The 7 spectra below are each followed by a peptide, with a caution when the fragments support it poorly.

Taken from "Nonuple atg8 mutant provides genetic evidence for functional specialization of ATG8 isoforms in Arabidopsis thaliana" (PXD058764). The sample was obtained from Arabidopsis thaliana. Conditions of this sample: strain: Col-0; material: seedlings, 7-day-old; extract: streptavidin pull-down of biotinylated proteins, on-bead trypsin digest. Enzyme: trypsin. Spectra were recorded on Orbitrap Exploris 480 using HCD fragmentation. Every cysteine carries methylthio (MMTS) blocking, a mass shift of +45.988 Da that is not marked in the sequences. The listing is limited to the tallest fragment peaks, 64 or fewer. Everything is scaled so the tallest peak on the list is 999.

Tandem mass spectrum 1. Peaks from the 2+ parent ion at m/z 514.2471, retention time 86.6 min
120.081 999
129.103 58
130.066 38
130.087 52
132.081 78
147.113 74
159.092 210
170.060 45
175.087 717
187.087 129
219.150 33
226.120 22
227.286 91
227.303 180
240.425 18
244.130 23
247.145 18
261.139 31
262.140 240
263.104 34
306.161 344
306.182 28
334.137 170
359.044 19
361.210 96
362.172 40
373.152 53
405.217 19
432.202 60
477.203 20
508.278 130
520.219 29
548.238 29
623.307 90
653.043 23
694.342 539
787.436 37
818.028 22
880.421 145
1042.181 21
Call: FWADFVDK
ID confidence: near certain, 99%
Calculated monoisotopic mass: 1026.4811 Da | Precursor error: -1.4 ppm
Matched peaks:
ion	m/z
imm(F)	120.081
y1-H2O	129.103
y1-NH3	130.087
y1	147.113
imm(W)	159.092
int. FV-CO	219.150
y2-H2O	244.130
int. FV	247.145
y2	262.140
int. DF	263.104
a2	306.161
y3	361.210
int. DFV	362.172
int. WAD	373.152
y7-NH3²⁺	432.202
int. DFVD	477.203
y4	508.278
b4	520.219
y5	623.307
y6	694.342
y7	880.421

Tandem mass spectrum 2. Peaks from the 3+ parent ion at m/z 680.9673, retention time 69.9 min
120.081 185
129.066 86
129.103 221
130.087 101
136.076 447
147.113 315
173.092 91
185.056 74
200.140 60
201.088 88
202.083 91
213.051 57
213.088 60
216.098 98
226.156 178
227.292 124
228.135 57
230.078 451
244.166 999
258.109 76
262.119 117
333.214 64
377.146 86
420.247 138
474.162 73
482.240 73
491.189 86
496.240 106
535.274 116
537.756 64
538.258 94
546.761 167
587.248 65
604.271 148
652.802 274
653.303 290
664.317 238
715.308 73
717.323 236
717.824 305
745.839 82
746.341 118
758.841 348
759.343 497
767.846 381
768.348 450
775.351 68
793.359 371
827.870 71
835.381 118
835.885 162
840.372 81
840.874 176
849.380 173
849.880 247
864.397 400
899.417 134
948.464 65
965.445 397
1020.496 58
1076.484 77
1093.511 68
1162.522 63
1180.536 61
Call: DNFNLGAESQTAEEDSSVK
ID confidence: very likely, 90%
Calculated monoisotopic mass: 2039.8920 Da | Precursor error: -5.8 ppm
Matched peaks:
ion	m/z
imm(F)	120.081
y1-H2O	129.103
y1-NH3	130.087
y1	147.113
a2	202.083
b2-NH3	213.051
b2	230.078
int. GAE	258.109
y3	333.214
b3	377.146
y4	420.247
b4-NH3	474.162
b4	491.189
y5	535.274
b5-NH3	587.248
b5	604.271
y6	664.317
b7-NH3	715.308
y7-H2O	775.351
y7	793.359
y8	864.397
y9	965.445
y10	1093.511
y11-H2O	1162.522
y11	1180.536

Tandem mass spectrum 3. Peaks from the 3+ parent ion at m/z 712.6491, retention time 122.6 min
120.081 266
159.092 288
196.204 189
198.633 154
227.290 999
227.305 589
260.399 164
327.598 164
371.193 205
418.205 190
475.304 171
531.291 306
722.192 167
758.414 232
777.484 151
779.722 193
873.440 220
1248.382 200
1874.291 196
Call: LDAACIDDVDWDNLLENR
ID confidence: very likely, 90%
Calculated monoisotopic mass: 2134.9300 Da | Precursor error: -2.1 ppm
Matched peaks:
ion	m/z
imm(W)	159.092
b4	371.193
y3	418.205
y4	531.291
y6	758.414
y7	873.440

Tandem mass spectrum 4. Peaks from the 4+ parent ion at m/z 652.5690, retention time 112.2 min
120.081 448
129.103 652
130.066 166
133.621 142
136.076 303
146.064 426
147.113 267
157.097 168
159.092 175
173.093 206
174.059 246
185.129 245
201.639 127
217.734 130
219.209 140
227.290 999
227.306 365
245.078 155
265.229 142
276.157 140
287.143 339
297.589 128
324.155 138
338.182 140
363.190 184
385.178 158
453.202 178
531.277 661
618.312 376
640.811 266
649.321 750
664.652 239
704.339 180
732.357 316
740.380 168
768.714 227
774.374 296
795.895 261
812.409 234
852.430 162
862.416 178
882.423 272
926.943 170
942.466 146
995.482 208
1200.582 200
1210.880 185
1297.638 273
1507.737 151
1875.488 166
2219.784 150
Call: (ac)-MLAIFHEAFAHPPEELNSPASEK
ID confidence: near certain, 99%
Calculated monoisotopic mass: 2606.2475 Da | Precursor error: -0.2 ppm
Matched peaks:
ion	m/z
imm(F)	120.081
y1-H2O	129.103
y2-NH3²⁺	130.066
a1	146.064
y1	147.113
y3-H2O²⁺	173.093
b1	174.059
int. LA	185.129
y2	276.157
b2	287.143
int. PPE	324.155
y3	363.190
int. PPEE	453.202
y5	531.277
y6	618.312
y12-NH3²⁺	640.811
y12²⁺	649.321
y7	732.357
y21³⁺	774.374
y16²⁺	862.416
y17²⁺	926.943
b17²⁺	995.482
y11	1200.582
y12	1297.638

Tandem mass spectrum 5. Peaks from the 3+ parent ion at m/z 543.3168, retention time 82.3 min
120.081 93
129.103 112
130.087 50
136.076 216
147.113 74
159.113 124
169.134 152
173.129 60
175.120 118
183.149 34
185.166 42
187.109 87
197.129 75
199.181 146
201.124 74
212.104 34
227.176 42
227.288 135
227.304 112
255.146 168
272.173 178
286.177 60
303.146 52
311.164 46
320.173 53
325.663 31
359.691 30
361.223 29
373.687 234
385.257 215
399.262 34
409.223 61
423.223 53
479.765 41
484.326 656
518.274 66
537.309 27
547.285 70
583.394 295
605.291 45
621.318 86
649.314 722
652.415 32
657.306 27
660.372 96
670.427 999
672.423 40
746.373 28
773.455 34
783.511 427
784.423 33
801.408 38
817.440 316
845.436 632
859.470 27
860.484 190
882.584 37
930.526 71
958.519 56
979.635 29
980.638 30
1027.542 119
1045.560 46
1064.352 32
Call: YRPTMPVLSVVIPR
ID confidence: toss-up, 50%
Other candidates: YRPTMPVISVVIPR, toss-up, 50%
Matched peaks (top candidate):
ion	m/z
imm(Y)	136.076
int. SV-CO	159.113
int. PV-CO	169.134
int. LS-CO	173.129
y1	175.120
int. SV	187.109
int. PV	197.129
int. LS	201.124
y2-NH3	255.146
y2	272.173
int. SVV	286.177
b2-NH3	303.146
b2	320.173
b6²⁺	373.687
y3	385.257
int. VLSV	399.262
b7²⁺	423.223
b8²⁺	479.765
y4	484.326
b4	518.274
y5	583.394
a5	621.318
b5	649.314
y6-H2O	652.415
y6	670.427
b6	746.373
y7	783.511
a7	817.440
b7	845.436
y8	882.584
a8	930.526
b8	958.519
y9	979.635
y9 M+1	980.638
b9-H2O	1027.542
b9	1045.560

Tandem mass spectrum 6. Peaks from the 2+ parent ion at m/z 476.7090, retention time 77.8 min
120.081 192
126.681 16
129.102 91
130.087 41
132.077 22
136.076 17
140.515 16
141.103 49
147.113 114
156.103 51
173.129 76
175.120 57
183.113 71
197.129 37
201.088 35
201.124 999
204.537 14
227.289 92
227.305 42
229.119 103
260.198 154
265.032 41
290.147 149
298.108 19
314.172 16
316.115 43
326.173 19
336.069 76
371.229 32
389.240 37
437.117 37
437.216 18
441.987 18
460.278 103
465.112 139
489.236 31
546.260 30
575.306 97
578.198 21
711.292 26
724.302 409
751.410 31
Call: DLCDAELK
ID confidence: near certain, 99%
Calculated monoisotopic mass: 951.4042 Da | Precursor error: -0.7 ppm
Matched peaks:
ion	m/z
y1-H2O	129.102
y1-NH3	130.087
y1	147.113
int. AE	201.088
a2	201.124
b2	229.119
y2	260.198
int. CD	265.032
int. AEL	314.172
int. DAE	316.115
int. CDA	336.069
y3-H2O	371.229
y3	389.240
y4	460.278
int. CDAE	465.112
y5	575.306
y6	724.302

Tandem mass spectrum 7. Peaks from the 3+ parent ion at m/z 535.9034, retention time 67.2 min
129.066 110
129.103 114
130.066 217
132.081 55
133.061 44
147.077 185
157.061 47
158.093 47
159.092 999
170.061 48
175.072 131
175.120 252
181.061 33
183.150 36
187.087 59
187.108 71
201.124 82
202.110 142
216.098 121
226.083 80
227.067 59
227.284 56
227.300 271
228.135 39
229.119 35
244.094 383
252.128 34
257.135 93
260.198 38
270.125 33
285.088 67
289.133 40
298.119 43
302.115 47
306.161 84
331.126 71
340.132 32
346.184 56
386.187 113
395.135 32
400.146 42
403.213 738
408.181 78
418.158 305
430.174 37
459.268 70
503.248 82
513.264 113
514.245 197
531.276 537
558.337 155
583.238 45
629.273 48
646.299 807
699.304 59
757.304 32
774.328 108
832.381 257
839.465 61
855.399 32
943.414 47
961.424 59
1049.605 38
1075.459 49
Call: SSQDINEWDQPMR
ID confidence: near certain, 99%
Calculated monoisotopic mass: 1604.6889 Da | Precursor error: -0.3 ppm
Matched peaks:
ion	m/z
a2	147.077
b2-H2O	157.061
y1-NH3	158.093
imm(W)	159.092
b2	175.072
y1	175.120
int. DI-CO	201.124
y3²⁺	202.110
int. SQ	216.098
int. IN	228.135
int. DI	229.119
int. QD	244.094
y2-NH3	289.133
int. WD	302.115
y2	306.161
int. SQD	331.126
y3-NH3	386.187
b4-H2O	400.146
y3	403.213
y6-NH3²⁺	408.181
b4	418.158
int. NEW	430.174
y4-H2O	513.264
y4-NH3	514.245
y4	531.276
y5-NH3	629.273
y5	646.299
b7-NH3	757.304
b7	774.328
y6	832.381
y7-H2O	943.414
y7	961.424
y8	1075.459